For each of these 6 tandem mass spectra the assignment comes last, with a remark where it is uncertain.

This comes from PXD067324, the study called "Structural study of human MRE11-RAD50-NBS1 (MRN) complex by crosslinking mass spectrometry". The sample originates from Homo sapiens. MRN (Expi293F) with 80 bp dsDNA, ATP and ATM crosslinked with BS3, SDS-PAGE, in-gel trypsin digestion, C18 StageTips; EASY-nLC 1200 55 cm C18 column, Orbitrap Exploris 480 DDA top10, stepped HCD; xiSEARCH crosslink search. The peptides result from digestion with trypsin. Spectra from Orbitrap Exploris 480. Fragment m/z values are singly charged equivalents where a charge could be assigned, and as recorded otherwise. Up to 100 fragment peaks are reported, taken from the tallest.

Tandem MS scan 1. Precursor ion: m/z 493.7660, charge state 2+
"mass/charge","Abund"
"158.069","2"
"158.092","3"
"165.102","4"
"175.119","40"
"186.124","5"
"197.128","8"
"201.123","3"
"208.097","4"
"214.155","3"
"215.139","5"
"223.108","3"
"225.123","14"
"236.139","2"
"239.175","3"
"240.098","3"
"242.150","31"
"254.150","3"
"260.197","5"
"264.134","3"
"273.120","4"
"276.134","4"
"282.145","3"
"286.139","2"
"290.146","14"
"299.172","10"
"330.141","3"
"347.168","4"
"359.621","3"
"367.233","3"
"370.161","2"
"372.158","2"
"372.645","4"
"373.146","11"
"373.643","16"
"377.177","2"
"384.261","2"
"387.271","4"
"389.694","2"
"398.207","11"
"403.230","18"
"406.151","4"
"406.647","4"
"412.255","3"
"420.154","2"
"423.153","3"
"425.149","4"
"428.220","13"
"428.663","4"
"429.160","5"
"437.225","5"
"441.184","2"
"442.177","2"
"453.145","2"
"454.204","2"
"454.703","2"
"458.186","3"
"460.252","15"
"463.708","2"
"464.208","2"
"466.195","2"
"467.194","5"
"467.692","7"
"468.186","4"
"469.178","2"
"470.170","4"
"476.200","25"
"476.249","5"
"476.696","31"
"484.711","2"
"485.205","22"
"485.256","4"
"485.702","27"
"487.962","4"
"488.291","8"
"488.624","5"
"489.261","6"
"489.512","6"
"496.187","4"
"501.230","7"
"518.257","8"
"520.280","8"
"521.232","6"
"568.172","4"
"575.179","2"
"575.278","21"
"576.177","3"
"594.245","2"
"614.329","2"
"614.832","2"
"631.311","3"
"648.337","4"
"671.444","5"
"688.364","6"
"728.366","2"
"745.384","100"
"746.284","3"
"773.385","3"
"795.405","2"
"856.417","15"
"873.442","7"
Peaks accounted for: {"175.119": "y(1)", "347.168": "y(2)", "460.252": "y(3)", "575.278": "y(4)", "688.364": "y(5)", "745.384": "y(6)", "873.442": "y(7)", "437.225": "y(7)++", "242.150": "b(2)", "299.172": "b(3)", "412.255": "b(4)", "158.092": "y(1)-NH3", "330.141": "y(2)-NH3", "856.417": "y(7)-NH3", "428.220": "y(7)-H2O++", "225.123": "b(2)-NH3", "282.145": "b(3)-NH3", "214.155": "a(2)", "384.261": "a(4)", "485.256": "precursor-NH3++", "286.139": "internal LD[Carbamidomethyl]"}
Assignment: LQGIDLD[Carbamidomethyl]R (low, 40%); or LQGID[Carbamidomethyl]LDR (very low, 35%)
The peaks do not settle the modification site.
Measured neutral mass: 985.517 Da

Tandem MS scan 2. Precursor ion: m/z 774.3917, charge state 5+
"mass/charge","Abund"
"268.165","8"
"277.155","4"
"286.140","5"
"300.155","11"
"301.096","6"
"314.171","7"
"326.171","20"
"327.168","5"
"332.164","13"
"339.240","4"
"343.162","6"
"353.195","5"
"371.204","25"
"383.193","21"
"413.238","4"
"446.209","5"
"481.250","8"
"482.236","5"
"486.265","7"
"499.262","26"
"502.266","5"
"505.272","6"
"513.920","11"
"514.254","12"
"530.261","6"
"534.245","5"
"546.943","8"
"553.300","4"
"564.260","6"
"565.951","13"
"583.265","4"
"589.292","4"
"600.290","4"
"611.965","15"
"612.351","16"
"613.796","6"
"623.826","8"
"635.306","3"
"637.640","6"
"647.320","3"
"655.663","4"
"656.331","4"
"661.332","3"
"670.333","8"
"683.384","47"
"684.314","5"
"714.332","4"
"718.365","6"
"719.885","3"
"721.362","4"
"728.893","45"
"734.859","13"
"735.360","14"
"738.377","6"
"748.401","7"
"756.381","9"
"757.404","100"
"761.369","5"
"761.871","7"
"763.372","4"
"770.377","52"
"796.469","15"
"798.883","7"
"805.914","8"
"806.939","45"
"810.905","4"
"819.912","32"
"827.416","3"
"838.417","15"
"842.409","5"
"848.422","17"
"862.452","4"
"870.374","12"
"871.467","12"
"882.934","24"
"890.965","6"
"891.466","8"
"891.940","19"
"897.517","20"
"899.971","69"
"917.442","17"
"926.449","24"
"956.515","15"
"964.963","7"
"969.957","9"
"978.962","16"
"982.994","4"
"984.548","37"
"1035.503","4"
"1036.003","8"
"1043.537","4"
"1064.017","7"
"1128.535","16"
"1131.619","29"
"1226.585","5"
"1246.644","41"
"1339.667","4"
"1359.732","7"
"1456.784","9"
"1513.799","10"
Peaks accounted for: {"371.204": "y(3)", "499.262": "y(4)", "612.351": "y(5)", "683.384": "y(6)", "796.469": "y(7)", "897.517": "y(8)", "984.548": "y(9)", "1131.619": "y(10)", "1246.644": "y(11)", "623.826": "y(11)++", "1359.732": "y(12)", "1456.784": "y(13)", "728.893": "y(13)++", "486.265": "y(13)+++", "1513.799": "y(14)", "757.404": "y(14)++", "505.272": "y(14)+++", "806.939": "y(15)++", "871.467": "y(16)++", "899.971": "y(17)++", "956.515": "y(18)++", "1043.537": "y(19)++", "332.164": "b(3)", "446.209": "b(4)", "583.265": "b(5)", "684.314": "b(6)", "870.374": "b(8)", "564.260": "b(10)++", "1226.585": "b(11)", "613.796": "b(11)++", "1339.667": "b(12)", "670.333": "b(12)++", "734.859": "b(13)++", "770.377": "b(14)++", "513.920": "b(14)+++", "819.912": "b(15)++", "546.943": "b(15)+++", "848.422": "b(16)++", "565.951": "b(16)+++", "891.940": "b(17)++", "978.962": "b(18)++", "1035.503": "b(19)++", "1064.017": "b(20)++", "1128.535": "b(21)++", "353.195": "y(3)-H2O", "481.250": "y(4)-H2O", "482.236": "y(4)-NH3", "719.885": "y(13)-H2O++", "748.401": "y(14)-H2O++", "862.452": "y(16)-H2O++", "890.965": "y(17)-H2O++", "891.466": "y(17)-NH3++", "268.165": "b(3)-CH4SO", "661.332": "b(12)-H2O++", "761.369": "b(14)-H2O++", "761.871": "b(14)-NH3++", "810.905": "b(15)-H2O++", "882.934": "b(17)-H2O++", "969.957": "b(18)-H2O++", "286.140": "internal GEV", "300.155": "internal EAV", "314.171": "internal LEA", "326.171": "internal PID", "343.162": "internal GEVG", "383.193": "internal EVGP", "413.238": "internal VLEA", "514.254": "b(14)+++ iso1", "735.360": "b(13)++ iso1", "1036.003": "b(19)++ iso1"}
Assignment: M[Oxidation]AINHTGEKEVLEAVGSC[Propionamide]LGEVGPIDFSTIAIQHSK (high, 90%)
Precursor mass error: +1.0 ppm
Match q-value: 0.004
Measured neutral mass: 3866.922 Da

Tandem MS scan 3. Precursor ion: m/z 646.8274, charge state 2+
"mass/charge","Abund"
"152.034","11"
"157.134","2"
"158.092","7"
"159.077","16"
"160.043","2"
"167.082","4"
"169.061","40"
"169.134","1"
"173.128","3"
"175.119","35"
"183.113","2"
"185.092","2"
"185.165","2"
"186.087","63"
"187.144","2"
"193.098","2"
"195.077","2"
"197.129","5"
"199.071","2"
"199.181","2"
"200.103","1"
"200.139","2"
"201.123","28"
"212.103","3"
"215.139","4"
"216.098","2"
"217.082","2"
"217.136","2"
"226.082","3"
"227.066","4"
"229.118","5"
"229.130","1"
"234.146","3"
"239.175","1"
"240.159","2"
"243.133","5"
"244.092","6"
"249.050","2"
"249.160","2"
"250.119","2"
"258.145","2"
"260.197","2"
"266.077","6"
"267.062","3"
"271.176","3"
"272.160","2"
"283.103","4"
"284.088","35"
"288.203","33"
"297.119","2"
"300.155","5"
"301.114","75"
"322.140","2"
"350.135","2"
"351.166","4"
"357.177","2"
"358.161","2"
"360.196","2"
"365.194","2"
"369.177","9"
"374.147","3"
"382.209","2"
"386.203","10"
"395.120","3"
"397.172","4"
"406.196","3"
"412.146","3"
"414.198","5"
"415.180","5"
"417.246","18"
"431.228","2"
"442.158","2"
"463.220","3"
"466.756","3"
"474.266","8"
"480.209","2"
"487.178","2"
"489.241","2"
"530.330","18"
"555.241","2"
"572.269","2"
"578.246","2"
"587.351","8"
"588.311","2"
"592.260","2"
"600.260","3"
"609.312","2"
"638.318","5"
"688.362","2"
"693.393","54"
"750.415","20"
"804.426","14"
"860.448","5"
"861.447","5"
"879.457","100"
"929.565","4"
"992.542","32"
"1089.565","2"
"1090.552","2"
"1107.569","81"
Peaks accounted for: {"175.119": "y(1)", "288.203": "y(2)", "417.246": "y(3)", "530.330": "y(4)", "693.393": "y(5)", "879.457": "y(6)", "992.542": "y(7)", "1107.569": "y(8)", "186.087": "b(2)", "301.114": "b(3)", "414.198": "b(4)", "600.260": "b(5)", "271.176": "y(2)-NH3", "861.447": "y(6)-H2O", "431.228": "y(6)-H2O++", "1089.565": "y(8)-H2O", "609.312": "y(9)-H2O++", "169.061": "b(2)-NH3", "283.103": "b(3)-H2O", "284.088": "b(3)-NH3", "397.172": "b(4)-NH3", "158.092": "a(2)", "386.203": "a(4)", "572.269": "a(5)", "638.318": "precursor-NH3++", "201.123": "internal DI-CO", "215.139": "internal IE-CO", "216.098": "internal QD-CO", "229.118": "internal DI", "243.133": "internal IE", "244.092": "internal QD", "272.160": "internal IE[Carbamidomethyl]-CO", "300.155": "internal IE[Carbamidomethyl]", "322.140": "internal E[Carbamidomethyl]Y-CO", "350.135": "internal E[Carbamidomethyl]Y", "357.177": "internal QDI", "406.196": "internal YIE", "415.180": "internal DIE[Carbamidomethyl]", "463.220": "internal IE[Carbamidomethyl]Y", "578.246": "internal DIE[Carbamidomethyl]Y", "592.260": "internal E[Carbamidomethyl]YIE"}
Assignment: GQDIE[Carbamidomethyl]YIEIR (moderate, 75%)
Measured neutral mass: 1291.640 Da

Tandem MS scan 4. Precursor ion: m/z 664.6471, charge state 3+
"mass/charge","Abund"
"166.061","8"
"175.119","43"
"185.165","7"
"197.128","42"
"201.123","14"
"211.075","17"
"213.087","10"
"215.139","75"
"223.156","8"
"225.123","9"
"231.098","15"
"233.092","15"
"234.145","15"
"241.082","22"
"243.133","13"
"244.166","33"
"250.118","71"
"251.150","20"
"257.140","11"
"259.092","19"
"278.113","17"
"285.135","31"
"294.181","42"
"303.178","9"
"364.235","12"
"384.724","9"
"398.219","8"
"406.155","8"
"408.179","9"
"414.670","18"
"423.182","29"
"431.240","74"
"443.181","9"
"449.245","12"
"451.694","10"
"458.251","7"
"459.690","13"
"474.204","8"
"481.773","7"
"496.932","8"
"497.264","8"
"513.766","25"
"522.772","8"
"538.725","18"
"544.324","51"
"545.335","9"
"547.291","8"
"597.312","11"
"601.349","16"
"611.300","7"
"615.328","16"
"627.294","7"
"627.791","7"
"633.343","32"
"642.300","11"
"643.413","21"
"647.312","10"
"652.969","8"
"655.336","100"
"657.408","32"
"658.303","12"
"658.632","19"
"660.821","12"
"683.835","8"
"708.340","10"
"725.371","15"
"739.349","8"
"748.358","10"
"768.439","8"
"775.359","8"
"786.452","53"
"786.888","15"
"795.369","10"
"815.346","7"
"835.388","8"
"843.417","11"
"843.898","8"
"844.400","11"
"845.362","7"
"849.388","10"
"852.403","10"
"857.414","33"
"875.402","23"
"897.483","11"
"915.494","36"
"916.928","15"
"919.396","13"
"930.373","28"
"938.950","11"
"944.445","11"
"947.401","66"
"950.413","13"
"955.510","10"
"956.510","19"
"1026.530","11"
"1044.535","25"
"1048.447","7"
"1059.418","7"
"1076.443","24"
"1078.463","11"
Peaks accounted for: none made
Assignment: not identified
Measured neutral mass: 1990.919 Da

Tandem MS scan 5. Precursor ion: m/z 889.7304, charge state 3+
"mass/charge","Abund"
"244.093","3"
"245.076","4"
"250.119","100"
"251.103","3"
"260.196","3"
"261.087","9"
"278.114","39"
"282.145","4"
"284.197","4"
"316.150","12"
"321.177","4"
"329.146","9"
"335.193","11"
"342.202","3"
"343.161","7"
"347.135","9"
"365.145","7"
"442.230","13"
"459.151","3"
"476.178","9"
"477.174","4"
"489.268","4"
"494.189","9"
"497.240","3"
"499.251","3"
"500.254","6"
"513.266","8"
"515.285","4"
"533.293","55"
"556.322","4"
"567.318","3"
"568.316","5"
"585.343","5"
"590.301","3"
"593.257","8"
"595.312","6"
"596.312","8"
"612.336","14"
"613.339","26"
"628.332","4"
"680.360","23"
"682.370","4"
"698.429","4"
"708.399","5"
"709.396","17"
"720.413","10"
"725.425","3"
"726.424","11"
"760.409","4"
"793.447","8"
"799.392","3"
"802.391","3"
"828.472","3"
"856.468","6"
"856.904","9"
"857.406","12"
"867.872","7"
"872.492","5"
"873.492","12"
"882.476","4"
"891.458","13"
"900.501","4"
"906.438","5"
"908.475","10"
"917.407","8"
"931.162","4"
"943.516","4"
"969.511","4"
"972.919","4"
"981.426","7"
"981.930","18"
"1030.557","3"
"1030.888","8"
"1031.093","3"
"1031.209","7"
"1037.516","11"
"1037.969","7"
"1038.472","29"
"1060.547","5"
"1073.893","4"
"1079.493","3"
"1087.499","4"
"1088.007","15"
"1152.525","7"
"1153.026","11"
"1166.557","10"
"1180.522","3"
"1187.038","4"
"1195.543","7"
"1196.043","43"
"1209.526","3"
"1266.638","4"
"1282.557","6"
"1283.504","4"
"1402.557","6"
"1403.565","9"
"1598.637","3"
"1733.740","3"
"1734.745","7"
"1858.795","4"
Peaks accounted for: {"335.193": "y(3)", "533.293": "y(5)", "680.360": "y(6)", "793.447": "y(7)", "908.475": "y(8)", "1037.516": "y(9)", "1166.557": "y(10)", "1733.740": "y(15)", "981.426": "y(17)++", "1037.969": "y(18)++", "1087.499": "y(19)++", "1195.543": "y(21)++", "278.114": "b(2)", "365.145": "b(3)", "494.189": "b(4)", "593.257": "b(5)", "1402.557": "b(12)", "515.285": "y(5)-H2O", "972.919": "y(17)-NH3++", "1187.038": "y(21)-NH3++", "261.087": "b(2)-NH3", "347.135": "b(3)-H2O", "476.178": "b(4)-H2O", "250.119": "a(2)", "245.076": "internal ED", "251.103": "internal YS", "316.150": "internal SEV", "342.202": "internal EVI", "1403.565": "b(12) iso1"}
Assignment: NYSEVIEVDESDVEEDIFPTTSK + a sodium ion in place of a proton (+21.982 Da) (site open) (high, 90%)
Measured neutral mass: 2666.169 Da

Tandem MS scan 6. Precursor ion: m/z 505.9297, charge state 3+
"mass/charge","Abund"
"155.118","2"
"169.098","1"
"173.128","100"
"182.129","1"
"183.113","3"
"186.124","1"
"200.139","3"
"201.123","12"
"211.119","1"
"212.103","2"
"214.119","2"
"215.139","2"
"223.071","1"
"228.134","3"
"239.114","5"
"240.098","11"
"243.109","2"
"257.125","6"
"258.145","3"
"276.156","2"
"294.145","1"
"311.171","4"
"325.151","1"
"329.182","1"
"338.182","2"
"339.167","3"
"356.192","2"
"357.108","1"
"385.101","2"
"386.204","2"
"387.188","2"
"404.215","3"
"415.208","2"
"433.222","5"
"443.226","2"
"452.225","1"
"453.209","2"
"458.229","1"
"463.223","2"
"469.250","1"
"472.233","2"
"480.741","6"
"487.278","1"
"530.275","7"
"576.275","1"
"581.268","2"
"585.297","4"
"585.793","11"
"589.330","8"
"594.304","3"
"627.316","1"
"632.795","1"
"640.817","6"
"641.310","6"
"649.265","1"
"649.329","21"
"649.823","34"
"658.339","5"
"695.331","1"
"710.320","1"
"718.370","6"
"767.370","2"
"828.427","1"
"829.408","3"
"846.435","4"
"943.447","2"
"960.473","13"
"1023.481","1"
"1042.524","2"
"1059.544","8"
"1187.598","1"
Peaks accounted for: {"276.156": "y(2)", "404.215": "y(3)", "589.330": "y(4)", "718.370": "y(5)", "846.435": "y(6)", "960.473": "y(7)", "480.741": "y(7)++", "1059.544": "y(8)", "530.275": "y(8)++", "1187.598": "y(9)", "594.304": "y(9)++", "658.339": "y(10)++", "201.123": "b(2)", "329.182": "b(3)", "258.145": "y(2)-H2O", "386.204": "y(3)-H2O", "387.188": "y(3)-NH3", "828.427": "y(6)-H2O", "829.408": "y(6)-NH3", "415.208": "y(6)-NH3++", "943.447": "y(7)-NH3", "472.233": "y(7)-NH3++", "1042.524": "y(8)-NH3", "585.297": "y(9)-H2O++", "585.793": "y(9)-NH3++", "649.329": "y(10)-H2O++", "649.823": "y(10)-NH3++", "183.113": "b(2)-H2O", "311.171": "b(3)-H2O", "173.128": "a(2)", "186.124": "internal VN-CO", "200.139": "internal VQ-CO", "214.119": "internal VN", "228.134": "internal VQ", "243.109": "internal NQ", "257.125": "internal QQ", "356.192": "internal VQQ", "443.226": "internal QEK[Carbamidomethyl]"}
Assignment: TVQQVNQEK[Carbamidomethyl]QEK (high, 90%)
Precursor mass error: -1.1 ppm
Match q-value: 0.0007
Measured neutral mass: 1514.767 Da